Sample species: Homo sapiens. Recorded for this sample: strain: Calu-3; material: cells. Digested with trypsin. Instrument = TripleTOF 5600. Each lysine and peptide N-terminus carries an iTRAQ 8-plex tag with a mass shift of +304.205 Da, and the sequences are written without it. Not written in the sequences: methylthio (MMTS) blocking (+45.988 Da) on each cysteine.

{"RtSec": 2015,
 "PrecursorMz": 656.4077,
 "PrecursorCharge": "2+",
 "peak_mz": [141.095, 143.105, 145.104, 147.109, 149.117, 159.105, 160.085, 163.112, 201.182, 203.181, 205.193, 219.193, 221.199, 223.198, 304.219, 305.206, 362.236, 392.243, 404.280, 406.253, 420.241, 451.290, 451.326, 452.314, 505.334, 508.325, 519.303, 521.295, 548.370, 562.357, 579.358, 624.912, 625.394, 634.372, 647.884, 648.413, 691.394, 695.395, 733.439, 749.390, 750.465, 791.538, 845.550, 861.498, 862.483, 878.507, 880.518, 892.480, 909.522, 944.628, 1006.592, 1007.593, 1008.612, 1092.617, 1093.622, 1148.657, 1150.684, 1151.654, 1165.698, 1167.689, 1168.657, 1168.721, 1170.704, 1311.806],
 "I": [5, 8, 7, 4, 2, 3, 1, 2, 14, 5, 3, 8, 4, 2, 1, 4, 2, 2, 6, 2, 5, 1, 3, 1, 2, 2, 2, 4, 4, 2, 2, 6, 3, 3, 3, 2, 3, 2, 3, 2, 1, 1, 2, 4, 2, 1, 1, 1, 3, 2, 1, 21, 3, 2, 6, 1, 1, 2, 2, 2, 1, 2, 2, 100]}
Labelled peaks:
1311.806	parent
420.241	b1
521.295	b2
861.498	b6
647.884	parent-NH3++
634.372	b3
451.326	y1
691.394	b4
392.243	a1
791.538	y5
Peptide: DTLGIGK (unlikely, 35%) or DTLGLGK (unlikely, 35%) or SELGAVK (unlikely, 10%)
Precursor neutral mass: 1310.801 Da